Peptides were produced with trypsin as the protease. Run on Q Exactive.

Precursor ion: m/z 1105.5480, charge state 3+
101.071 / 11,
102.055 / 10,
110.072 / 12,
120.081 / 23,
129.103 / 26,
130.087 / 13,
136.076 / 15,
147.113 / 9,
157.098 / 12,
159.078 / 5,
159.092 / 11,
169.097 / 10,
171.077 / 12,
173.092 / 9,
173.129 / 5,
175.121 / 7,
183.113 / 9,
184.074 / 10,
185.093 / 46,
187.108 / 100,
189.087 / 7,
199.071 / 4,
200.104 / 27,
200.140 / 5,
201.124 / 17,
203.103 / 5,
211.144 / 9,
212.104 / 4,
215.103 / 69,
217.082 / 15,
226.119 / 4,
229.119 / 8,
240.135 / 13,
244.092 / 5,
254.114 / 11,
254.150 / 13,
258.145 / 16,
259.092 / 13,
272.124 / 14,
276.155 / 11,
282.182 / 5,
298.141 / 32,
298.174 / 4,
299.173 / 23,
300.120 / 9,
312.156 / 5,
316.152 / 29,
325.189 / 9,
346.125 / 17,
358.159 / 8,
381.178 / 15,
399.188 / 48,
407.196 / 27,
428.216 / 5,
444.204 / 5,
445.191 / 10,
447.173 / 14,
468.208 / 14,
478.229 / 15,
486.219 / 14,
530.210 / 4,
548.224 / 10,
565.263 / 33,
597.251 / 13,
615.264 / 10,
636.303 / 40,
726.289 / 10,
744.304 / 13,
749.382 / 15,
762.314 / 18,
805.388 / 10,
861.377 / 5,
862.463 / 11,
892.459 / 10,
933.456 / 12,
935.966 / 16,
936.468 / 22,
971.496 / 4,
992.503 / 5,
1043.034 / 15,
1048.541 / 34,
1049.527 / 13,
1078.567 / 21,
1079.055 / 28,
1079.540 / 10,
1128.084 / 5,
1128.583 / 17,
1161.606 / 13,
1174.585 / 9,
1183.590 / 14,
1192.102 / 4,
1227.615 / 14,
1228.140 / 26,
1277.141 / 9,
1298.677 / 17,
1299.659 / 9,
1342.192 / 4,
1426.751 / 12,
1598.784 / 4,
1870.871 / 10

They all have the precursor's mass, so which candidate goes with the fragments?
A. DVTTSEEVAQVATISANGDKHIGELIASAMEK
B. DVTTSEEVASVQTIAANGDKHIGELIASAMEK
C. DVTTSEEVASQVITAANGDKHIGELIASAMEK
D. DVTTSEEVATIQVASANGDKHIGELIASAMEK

A, that is, DVTTSEEVAQVATISANGDKHIGELIASAMEK. Matching b and y ions: 24 for A, 19 for B, 19 for C and 21 for D.

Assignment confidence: confident, 99%
Ions assigned: 147.11 y1, 276.16 y2, 407.20 y3, 478.23 y4, 565.26 y5, 636.30 y6, 749.38 y7, 862.46 y8, 1048.54 y10, 1161.61 y11, 1298.68 y12, 1426.75 y13, 892.46 y17++, 935.97 y18++, 992.50 y19++, 1043.03 y20++, 1078.57 y21++, 1128.08 y22++, 1192.10 y23++, 1227.62 y24++, 215.10 b2, 316.15 b3, 762.31 b7, 861.38 b8, 129.10 y1-H2O, 130.09 y1-NH3, 258.15 y2-H2O, 1183.59 y23-NH3++, 298.14 b3-H2O, 399.19 b4-H2O, 486.22 b5-H2O, 615.26 b6-H2O, 744.30 b7-H2O, 1870.87 b19-H2O, 187.11 a2, 171.08 TS-H2O internal, 173.09 AT internal, 173.13 VT-CO internal, 183.11 VT-H2O internal, 185.09 TT-H2O internal, 189.09 TS internal, 199.07 SE-H2O internal, 200.10 AQ internal, 201.12 VT internal, 203.10 TT internal, 217.08 SE internal, 229.12 EV internal, 259.09 EE internal, 299.17 VAQ internal, 346.13 SEE internal, 358.16 EEV internal, 428.22 EVAQ internal, 445.19 SEEV internal, 447.17 TSEE internal, 101.07 immonium Q, 102.06 immonium E, 110.07 immonium H, 936.47 y18++ 13C